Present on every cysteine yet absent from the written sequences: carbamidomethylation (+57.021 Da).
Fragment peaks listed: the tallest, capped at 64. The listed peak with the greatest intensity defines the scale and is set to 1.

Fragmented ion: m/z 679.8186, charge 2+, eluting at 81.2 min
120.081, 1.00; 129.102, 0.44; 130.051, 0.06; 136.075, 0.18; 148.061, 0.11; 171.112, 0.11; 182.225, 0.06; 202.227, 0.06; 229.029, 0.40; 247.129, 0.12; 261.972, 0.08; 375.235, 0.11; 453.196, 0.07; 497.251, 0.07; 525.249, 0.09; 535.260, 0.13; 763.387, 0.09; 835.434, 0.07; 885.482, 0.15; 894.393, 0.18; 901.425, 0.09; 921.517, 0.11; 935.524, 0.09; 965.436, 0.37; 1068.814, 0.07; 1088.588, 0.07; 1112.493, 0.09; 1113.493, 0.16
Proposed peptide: KAVM(+15.99)DDFAAFVE 90%
PTMs: oxidation on M4 | Theoretical neutral mass: 1357.6224 Da | Explained intensity: 44% | Protein's organism: Homo sapiens | Neutral mass: 1357.623 Da | Residues whose order the peaks leave open: K1-A8
Peaks accounted for:
120.081  imm. F
130.051  y1-18
148.061  y1
171.112  internal-AV
247.129  y2
894.393  b8
965.436  b9
1112.493  b10

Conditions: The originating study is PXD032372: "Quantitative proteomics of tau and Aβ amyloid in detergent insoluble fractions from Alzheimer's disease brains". The sample was prepared from Homo sapiens. Peptides were generated by digestion with Lys-N. MS instrument: Orbitrap Eclipse | fragmentation: HCD.